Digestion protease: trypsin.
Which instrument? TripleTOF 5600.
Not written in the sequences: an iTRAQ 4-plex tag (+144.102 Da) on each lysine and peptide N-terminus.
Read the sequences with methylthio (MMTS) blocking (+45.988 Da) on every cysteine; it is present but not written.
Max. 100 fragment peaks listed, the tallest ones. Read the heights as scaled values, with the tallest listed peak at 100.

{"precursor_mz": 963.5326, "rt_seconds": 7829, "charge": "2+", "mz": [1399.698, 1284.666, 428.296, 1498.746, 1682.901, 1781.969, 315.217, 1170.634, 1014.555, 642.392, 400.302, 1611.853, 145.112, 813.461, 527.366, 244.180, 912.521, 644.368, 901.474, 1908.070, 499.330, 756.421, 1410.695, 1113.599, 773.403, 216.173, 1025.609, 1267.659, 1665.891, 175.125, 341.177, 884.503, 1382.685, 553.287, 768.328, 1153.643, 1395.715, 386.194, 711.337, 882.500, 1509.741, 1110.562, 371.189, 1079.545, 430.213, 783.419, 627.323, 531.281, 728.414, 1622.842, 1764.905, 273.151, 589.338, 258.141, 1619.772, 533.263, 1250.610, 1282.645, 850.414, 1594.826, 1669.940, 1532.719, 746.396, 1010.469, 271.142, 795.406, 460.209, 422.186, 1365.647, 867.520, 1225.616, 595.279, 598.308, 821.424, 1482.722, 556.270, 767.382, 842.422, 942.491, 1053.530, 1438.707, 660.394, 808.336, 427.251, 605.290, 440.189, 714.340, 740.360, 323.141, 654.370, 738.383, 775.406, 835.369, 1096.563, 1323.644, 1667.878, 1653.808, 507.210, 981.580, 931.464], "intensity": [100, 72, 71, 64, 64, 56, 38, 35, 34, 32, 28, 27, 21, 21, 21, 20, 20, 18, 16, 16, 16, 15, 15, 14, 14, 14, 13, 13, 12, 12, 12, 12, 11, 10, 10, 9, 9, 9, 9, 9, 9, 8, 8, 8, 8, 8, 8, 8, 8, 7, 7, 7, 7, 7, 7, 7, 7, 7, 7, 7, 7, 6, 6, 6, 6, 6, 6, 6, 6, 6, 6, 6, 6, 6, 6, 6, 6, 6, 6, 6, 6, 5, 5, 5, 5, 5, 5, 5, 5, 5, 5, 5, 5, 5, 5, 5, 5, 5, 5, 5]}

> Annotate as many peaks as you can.
244.180 -> b1, 315.217 -> b2, 371.189 -> int(LQE), 400.302 -> a3, 428.296 -> b3, 527.366 -> b4, 531.281 -> y4, 642.392 -> b5, 644.368 -> y5, 773.403 -> y6, 813.461 -> b7, 901.474 -> y7, 912.521 -> b8, 1014.555 -> y8, 1025.609 -> b9, 1153.643 -> y10-NH3, 1170.634 -> y10, 1267.659 -> y11-NH3, 1284.666 -> y11, 1382.685 -> y12-NH3, 1399.698 -> y12, 1594.826 -> y14-NH3, 1611.853 -> y14, 1665.891 -> y15-NH3, 1682.901 -> y15

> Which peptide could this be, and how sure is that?
VALVDNGVLQELQVER
Reliability: 0.99
Alternatives: none

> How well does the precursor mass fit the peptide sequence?
The error is -10.2 ppm relative to the theoretical m/z of 963.5425.